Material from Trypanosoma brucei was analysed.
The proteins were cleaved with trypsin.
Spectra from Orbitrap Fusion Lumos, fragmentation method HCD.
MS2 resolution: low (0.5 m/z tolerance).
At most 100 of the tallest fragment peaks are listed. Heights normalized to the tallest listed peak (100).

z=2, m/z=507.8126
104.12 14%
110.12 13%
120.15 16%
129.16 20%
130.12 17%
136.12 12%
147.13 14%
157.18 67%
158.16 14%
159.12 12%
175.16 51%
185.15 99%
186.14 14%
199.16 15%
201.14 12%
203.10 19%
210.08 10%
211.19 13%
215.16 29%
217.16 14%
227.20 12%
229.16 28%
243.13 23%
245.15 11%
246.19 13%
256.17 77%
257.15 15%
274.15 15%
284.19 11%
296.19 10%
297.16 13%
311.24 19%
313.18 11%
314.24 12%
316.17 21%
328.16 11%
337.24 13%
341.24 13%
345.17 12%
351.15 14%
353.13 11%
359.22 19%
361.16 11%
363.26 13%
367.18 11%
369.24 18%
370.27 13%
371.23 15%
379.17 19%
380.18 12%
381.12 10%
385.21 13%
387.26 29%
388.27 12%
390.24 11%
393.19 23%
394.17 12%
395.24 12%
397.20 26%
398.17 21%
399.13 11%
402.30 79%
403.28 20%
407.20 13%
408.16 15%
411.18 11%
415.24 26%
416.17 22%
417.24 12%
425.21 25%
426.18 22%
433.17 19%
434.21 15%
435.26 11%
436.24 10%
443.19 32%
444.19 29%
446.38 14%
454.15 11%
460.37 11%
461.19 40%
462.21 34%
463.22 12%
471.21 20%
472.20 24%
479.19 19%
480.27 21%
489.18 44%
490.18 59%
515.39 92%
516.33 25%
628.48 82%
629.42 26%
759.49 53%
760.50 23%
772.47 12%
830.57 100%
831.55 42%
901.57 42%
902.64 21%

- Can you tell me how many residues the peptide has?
  The peptide is 10 residues long.

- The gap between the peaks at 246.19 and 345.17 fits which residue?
  Gap 98.98: valine (V), residue mass 99.07.

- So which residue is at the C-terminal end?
  Residue: arginine (R).

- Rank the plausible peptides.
  LAAMILGVAR
Certainty: 0.99

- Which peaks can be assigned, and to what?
  104.12: Imm-M | 157.18: a2 | 175.16: y1 | 185.15: b2 | 229.16: y2-NH3 | 246.19: y2 | 256.17: b3 | 345.17: y3 | 359.22: a4 | 369.24: b4-H2O | 387.26: b4 | 402.30: y4 | 403.28: y4 iso1 | 515.39: y5 | 516.33: y5 iso1 | 628.48: y6 | 629.42: y6 iso1 | 759.49: y7 | 760.50: y7 iso1 | 830.57: y8 | 831.55: y8 iso1 | 901.57: y9 | 902.64: y9 iso1

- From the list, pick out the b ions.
  b2, b3 and b4.